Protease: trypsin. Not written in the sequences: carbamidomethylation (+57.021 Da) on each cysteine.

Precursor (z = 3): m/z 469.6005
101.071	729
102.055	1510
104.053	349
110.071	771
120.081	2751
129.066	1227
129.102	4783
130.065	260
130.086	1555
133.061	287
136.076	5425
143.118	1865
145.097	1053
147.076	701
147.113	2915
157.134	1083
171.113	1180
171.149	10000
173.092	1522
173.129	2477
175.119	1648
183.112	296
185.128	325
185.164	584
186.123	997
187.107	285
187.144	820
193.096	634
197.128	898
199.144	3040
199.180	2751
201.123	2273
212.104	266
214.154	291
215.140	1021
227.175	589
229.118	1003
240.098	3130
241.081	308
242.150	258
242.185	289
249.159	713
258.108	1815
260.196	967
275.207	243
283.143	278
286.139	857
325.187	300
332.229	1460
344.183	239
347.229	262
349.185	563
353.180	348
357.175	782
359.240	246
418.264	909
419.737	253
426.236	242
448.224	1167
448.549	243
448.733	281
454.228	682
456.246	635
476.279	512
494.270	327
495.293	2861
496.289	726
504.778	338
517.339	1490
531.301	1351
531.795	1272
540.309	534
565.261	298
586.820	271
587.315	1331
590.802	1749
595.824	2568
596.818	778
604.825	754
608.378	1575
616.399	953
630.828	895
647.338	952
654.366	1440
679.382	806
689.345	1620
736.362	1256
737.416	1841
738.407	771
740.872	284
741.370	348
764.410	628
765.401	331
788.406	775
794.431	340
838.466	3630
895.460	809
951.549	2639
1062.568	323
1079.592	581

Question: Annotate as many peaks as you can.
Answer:
y1+ 147.113
y2+ 275.207
y3+ 332.229
y4+ 495.293
y5+ 608.378
y6+ 737.416
y7+ 838.466
y7++ 419.737
y8+ 951.549
y8++ 476.279
y9++ 540.309
y10++ 604.825
y11++ 654.366
b2+ 199.144
b4+ 456.246
y1-H2O+ 129.102
y1-NH3+ 130.086
y9-H2O++ 531.301
y9-NH3++ 531.795
y10-H2O++ 595.824
a2+ 171.149
internal GK 186.123
internal LT-CO 187.144
internal LT-H2O 197.128
internal VE-CO 201.123
internal QL-CO 214.154
internal LT 215.140
internal VE 229.118
internal EQ-H2O 240.098
internal QL 242.150
internal EQ 258.108
internal LTE 344.183
internal YGK 349.185
internal VEQ 357.175
immonium Q 101.071
immonium E 102.055
immonium Y 136.076

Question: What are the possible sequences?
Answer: VVEQLTELYGKK
Confidence: 0.99
Alternatives: n/a